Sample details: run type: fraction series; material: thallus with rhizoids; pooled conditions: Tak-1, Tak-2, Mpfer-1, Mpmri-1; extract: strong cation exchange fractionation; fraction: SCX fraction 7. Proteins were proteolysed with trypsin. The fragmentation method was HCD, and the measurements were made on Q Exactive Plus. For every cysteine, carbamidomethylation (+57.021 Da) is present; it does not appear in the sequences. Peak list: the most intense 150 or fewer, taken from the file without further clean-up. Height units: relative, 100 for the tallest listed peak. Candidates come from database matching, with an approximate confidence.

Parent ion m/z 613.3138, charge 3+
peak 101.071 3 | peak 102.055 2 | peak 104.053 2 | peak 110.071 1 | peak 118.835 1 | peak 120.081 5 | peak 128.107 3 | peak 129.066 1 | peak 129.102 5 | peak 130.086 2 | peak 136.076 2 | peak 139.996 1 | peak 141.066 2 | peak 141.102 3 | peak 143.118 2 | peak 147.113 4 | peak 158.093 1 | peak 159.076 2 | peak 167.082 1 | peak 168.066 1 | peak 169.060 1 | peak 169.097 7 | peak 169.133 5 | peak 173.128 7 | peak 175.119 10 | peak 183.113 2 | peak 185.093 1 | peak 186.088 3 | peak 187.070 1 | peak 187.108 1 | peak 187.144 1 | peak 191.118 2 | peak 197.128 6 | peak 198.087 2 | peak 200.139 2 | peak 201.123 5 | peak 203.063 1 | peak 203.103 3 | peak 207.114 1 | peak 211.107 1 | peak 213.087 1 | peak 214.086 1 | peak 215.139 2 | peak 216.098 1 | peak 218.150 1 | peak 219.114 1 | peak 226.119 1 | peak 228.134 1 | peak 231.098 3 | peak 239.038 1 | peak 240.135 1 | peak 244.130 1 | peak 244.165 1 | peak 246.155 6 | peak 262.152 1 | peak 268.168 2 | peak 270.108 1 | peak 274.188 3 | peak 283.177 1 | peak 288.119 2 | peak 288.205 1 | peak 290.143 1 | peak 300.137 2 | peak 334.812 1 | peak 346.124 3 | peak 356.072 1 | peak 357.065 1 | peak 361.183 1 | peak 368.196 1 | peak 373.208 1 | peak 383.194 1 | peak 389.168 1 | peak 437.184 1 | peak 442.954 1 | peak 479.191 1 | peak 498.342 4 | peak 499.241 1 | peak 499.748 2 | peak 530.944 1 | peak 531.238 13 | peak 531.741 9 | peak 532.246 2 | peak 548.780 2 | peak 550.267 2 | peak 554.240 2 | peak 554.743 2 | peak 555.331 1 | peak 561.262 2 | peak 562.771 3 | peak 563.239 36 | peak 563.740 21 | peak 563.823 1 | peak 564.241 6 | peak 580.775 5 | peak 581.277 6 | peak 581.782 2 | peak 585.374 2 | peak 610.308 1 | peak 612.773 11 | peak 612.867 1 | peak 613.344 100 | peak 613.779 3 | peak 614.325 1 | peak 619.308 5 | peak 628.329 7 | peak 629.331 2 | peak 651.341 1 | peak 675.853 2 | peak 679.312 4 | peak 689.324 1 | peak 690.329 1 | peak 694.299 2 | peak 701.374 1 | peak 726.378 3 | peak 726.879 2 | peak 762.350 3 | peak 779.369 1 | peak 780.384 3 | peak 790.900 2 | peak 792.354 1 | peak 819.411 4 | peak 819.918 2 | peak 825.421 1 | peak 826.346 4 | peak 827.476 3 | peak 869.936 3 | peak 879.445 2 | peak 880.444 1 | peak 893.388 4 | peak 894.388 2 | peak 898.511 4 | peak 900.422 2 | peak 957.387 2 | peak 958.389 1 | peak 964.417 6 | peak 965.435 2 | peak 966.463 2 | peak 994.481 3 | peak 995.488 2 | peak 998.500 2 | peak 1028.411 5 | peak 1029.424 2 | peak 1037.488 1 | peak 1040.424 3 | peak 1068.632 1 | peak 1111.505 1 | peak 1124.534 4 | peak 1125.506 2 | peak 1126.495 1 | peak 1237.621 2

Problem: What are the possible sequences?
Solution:
  VTGETLLSASNHPPESAK 99%

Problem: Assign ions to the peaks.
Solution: immonium E 102.055, immonium H 110.071, y(1)-H2O 129.102, y(1)-NH3 130.086, y(1) 147.113, a(2) 173.128, b(2)-H2O 183.113, y(2)-H2O 200.139, b(2) 201.123, y(2) 218.150, b(3)-H2O 240.135, internal TGE-H2O 270.108, internal TGE 288.119, y(7)++ 383.194, internal TGET 389.168, y(11)++ 562.771, y(12)++ 619.308, y(6) 628.329, y(6) isotope 629.331, y(13)++ 675.853, y(14)++ 726.378, y(14)++ isotope 726.879, y(15)++ 790.900, y(16)++ 819.411, y(16)++ isotope 819.918, y(17)++ 869.936, y(9) 966.463, y(11) 1124.534, y(12) 1237.621
Likely also present: VPAMM(+15.99)ELM(+15.99)DR, charge 2, m/z 612.77; its peaks: y(1) 175.119, b(2) 197.128, b(3) 268.168, y(3) 437.184, y(4) 550.267, y(5) 679.312, y(6) 826.346, y(7) 957.387